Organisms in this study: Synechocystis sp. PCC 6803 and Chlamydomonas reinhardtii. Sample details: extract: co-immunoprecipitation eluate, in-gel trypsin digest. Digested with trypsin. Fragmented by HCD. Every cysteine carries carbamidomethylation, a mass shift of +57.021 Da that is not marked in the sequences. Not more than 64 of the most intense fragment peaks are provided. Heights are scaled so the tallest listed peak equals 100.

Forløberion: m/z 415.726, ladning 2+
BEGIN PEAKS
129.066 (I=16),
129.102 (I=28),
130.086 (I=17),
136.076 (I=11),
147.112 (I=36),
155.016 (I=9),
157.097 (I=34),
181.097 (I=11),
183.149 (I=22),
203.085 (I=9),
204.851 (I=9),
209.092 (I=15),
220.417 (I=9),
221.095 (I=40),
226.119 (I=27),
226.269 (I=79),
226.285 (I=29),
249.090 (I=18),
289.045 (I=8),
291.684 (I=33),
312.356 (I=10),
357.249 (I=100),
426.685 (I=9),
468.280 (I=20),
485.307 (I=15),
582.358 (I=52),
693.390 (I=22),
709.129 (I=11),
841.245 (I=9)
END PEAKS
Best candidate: M(ox)TPQPLK - 95%
Modifications: oxidation on M1; Theoretical neutral mass: 829.4368 Da; Explained intensity: 54%; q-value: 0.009; Taxon: Chlamydomonas reinhardtii
Fragment annotation: 357.249 (y3), 582.358 (y5), 221.095 (a2), 147.112 (y1), 291.684 (y5²⁺), 129.102 (y1-H2O), 226.119 (int(PQ)), 468.280 (y4-NH3), 249.090 (b2), 130.086 (y1-NH3), 485.307 (y4)